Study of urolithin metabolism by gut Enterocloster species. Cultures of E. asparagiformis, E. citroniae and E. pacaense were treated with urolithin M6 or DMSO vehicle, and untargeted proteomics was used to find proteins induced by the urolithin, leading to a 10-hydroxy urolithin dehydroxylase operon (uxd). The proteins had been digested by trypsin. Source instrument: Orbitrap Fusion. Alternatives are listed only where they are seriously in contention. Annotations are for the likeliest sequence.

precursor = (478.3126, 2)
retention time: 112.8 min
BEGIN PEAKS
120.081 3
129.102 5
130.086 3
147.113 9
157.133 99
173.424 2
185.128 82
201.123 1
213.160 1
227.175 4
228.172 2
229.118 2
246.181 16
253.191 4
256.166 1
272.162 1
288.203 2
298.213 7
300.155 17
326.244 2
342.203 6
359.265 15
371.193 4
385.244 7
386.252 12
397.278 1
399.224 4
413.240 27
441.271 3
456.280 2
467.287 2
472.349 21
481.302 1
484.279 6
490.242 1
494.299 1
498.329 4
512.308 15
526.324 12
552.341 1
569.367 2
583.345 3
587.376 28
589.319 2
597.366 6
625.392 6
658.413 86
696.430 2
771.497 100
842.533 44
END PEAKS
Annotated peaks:
| m/z | ion |
|---|---|
| 147.113 | y1 +K |
| 246.181 | y2 +V |
| 359.265 | y3 +L |
| 472.349 | y4 +I |
| 587.376 | y5 +D |
| 658.413 | y6 +A |
| 771.497 | y7 +I |
| 386.252 | y7^2 |
| 842.533 | y8 +A |
| 185.128 | b2 +LA |
| 298.213 | b3 +I |
| 484.279 | b5 +AD |
| 597.366 | b6 +I |
| 129.102 | y1-H2O |
| 130.086 | y1-NH3 |
| 228.172 | y2-H2O |
| 569.367 | y5-H2O |
| 157.133 | a2 |
| 456.280 | a5 |
| 201.123 | int DI-CO |
| 213.160 | int LV |
| 227.175 | int IL |
| 229.118 | int DI |
| 256.166 | int AIA |
| 300.155 | int IAD |
| 326.244 | int ILV |
| 342.203 | int DIL |
| 371.193 | int AIAD |
| 413.240 | int IADI |
| 441.271 | int DILV |
Peptide: LAIADILVK
Est. probability: 0.99
Alternatives: none in contention
Molecular formula: C45H82N10O12
Calculated monoisotopic mass: 954.6114 Da
Matched intensity: 89%
Bond coverage: 8 of 8
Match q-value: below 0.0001
Observed mass: 954.611 Da